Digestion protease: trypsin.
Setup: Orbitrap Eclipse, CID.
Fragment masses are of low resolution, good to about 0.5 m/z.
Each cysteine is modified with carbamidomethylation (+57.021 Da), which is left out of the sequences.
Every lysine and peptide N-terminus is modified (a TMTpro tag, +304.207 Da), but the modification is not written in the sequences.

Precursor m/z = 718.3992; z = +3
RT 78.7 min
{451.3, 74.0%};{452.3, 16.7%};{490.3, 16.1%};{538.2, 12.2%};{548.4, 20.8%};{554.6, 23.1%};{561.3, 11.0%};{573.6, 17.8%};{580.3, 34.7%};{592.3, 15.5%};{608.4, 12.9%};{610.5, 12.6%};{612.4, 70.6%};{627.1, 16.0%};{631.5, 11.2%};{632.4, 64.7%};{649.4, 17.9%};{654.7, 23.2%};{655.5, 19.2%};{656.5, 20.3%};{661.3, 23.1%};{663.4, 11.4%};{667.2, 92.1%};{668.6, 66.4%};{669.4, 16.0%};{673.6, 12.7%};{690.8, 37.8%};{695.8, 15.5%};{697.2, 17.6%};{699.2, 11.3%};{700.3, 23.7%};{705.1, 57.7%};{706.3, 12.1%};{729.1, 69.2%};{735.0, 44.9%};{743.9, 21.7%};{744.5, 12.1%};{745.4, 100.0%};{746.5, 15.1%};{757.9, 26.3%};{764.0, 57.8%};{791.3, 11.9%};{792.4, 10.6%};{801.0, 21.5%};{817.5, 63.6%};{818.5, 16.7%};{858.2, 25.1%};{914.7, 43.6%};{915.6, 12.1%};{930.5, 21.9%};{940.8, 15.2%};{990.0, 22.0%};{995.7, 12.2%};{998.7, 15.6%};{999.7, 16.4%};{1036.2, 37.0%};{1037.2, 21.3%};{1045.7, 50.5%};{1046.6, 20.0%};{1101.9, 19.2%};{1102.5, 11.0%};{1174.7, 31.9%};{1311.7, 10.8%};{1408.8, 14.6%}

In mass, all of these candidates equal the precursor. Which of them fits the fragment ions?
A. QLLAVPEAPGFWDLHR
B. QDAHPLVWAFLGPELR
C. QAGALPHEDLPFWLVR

The answer is C. b and y ion matches: 2 for A, 6 for B and 19 for C.

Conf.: very strong
Fragment ions: 490.3 (b7^2+), 561.3 (b3), 612.4 (b9^2+), 632.4 (b4), 656.5 (y10^2+), 705.1 (y11^2+), 745.4 (b5), 746.5 (b5 M+1), 791.3 (b12^2+), 817.5 (y6), 818.5 (y6 M+1), 930.5 (y7), 940.8 (b14^2+), 990.0 (b15^2+), 1045.7 (y8), 1046.6 (y8 M+1), 1174.7 (y9), 1311.7 (y10), 1408.8 (y11)